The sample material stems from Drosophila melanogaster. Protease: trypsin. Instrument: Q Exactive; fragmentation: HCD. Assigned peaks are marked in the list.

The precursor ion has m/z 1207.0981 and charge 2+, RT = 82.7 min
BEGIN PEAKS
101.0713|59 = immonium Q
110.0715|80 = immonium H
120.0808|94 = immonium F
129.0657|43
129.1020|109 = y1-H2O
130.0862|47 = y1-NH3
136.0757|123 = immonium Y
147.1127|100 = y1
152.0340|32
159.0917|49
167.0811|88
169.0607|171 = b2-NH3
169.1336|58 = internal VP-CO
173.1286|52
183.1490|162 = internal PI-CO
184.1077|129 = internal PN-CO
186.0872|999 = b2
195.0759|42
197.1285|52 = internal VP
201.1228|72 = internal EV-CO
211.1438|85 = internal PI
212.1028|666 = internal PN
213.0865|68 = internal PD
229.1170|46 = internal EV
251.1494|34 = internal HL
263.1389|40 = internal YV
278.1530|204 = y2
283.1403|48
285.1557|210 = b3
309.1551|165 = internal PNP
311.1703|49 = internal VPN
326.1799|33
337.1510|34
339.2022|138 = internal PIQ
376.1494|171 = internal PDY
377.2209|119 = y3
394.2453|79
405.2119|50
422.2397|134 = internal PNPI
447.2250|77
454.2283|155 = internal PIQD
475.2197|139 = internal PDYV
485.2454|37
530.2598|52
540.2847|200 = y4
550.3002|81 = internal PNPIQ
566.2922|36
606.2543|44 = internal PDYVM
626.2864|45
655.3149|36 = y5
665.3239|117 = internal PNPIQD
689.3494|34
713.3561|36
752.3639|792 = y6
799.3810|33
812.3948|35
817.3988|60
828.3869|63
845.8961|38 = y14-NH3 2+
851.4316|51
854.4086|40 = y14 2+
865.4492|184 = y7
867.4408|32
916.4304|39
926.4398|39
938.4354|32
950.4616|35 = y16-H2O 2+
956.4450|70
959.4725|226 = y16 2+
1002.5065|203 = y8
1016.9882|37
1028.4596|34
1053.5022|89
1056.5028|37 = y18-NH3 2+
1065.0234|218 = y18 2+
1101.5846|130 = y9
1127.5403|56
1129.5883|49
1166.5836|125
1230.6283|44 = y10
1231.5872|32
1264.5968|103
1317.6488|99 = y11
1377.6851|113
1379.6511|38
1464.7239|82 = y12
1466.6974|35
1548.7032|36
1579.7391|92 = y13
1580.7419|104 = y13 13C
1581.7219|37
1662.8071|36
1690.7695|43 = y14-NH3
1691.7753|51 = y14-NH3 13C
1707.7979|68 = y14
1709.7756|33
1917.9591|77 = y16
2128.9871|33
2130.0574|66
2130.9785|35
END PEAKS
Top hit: GQVPNPIQDFSEVHLPDYVMK (0.99)
Mods: none
Molecular formula: C109H165N27O33S
Theoretical neutral mass: 2412.1784 Da
Precursor mass error: +1.4 ppm
Bonds covered: 17 of 20
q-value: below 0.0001